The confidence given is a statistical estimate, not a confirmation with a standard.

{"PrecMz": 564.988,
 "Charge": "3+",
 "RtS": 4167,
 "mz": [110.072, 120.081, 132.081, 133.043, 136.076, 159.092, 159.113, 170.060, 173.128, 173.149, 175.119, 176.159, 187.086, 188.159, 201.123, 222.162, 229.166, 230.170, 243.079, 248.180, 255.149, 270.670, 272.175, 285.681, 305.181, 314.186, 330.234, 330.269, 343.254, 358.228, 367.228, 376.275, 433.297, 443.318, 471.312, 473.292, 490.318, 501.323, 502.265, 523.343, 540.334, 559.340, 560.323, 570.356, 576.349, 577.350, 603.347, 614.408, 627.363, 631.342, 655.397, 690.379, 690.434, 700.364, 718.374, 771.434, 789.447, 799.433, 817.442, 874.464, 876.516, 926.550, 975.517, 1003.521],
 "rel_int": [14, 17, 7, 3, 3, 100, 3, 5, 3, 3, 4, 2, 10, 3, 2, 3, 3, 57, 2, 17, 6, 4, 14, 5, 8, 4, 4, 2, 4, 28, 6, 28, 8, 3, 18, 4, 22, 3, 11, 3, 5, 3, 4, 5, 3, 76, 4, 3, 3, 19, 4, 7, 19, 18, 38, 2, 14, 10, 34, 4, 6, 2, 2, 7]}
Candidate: (+229.16)-QLC(+57.02)SVWISNK(+229.16)
Confidence: firm
Elemental formula: C70[13C]8H127N17[15N]2O20S; Monoisotopic mass: 1691.9435 Da; From protein: Gamma-tubulin complex component 2 (Tubgcp2, Q921G8); Position in protein: 654-663; Protein's organism: Mus musculus; Precursor neutral mass: 1691.942 Da; Stretches of unproven order: none
Identified fragments: 133.043 -> immonium C(cam); 159.092 -> immonium W; 173.128 -> int. IS-CO; 201.123 -> int. IS; 230.170 -> tag ion; 330.234 -> a1; 358.228 -> b1; 376.275 -> y1; 443.318 -> a2; 471.312 -> b2; 473.292 -> y2-NH3; 490.318 -> y2; 559.340 -> y3-H2O; 560.323 -> y3-NH3; 577.350 -> y3; 603.347 -> a3; 631.342 -> b3; 690.379 -> a4; 690.434 -> y4; 700.364 -> b4-H2O; 718.374 -> b4; 789.447 -> a5; 799.433 -> b5-H2O; 817.442 -> b5; 876.516 -> y5; 1003.521 -> b6

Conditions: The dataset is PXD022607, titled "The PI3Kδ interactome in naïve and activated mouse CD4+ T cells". Derived from Mus musculus. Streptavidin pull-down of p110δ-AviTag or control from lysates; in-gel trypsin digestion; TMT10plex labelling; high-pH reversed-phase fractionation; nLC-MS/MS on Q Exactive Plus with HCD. Sample details: material: CD4+ T cell blasts; extract: streptavidin affinity purification; mixed: p110δ-AviTag vs control pull-down, unstimulated vs TCR-stimulated. The peptides result from digestion with trypsin. The measurements used Q Exactive Plus as the mass spectrometer and HCD for fragmentation.